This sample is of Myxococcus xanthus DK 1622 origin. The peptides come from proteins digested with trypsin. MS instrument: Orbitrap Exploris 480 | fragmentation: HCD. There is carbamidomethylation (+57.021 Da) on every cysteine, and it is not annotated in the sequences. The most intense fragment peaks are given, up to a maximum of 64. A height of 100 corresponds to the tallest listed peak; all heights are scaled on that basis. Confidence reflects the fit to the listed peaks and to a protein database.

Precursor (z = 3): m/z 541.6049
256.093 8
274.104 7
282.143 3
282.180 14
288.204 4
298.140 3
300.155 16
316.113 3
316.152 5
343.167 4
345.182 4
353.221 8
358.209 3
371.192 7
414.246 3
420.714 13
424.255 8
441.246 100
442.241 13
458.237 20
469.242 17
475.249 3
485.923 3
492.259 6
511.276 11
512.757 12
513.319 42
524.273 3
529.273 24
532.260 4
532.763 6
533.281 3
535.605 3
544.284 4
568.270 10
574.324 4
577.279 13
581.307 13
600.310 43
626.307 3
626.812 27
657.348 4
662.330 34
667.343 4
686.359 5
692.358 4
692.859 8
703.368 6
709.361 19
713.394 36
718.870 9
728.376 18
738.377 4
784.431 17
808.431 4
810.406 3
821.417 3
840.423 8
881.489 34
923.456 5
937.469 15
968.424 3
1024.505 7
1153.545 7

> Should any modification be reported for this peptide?
No, there is none to report.

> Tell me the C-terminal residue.
Lysine (K).

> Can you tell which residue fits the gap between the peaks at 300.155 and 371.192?
The difference is 71.037, which corresponds to alanine (A), residue mass 71.037.

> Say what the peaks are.
475.249 is y4, 574.324 is y5 +V, 703.368 is y6 +E, 840.423 is y7 +H, 420.714 is y7++, 937.469 is y8 +P, 469.242 is y8++, 1024.505 is y9 +S, 512.757 is y9++, 1153.545 is y10 +E, 577.279 is y10++, 626.812 is y11++ +V, 662.330 is y12++ +A, 718.870 is y13++ +L, 300.155 is b3 +GEL, 371.192 is b4 +A, 568.270 is y10-H2O++, 282.143 is b3-H2O, 535.605 is prec-H2O+++, 298.140 is int VES-H2O, 316.152 is int VES

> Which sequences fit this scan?
GELAVESPHEVEQAK
P(correct): 99%
Probable co-eluting peptide: TTPALAAPEGR (2+), giving 458.237 is y4, 529.273 is y5, 600.310 is y6, 713.394 is y7, 784.431 is y8, 881.489 is y9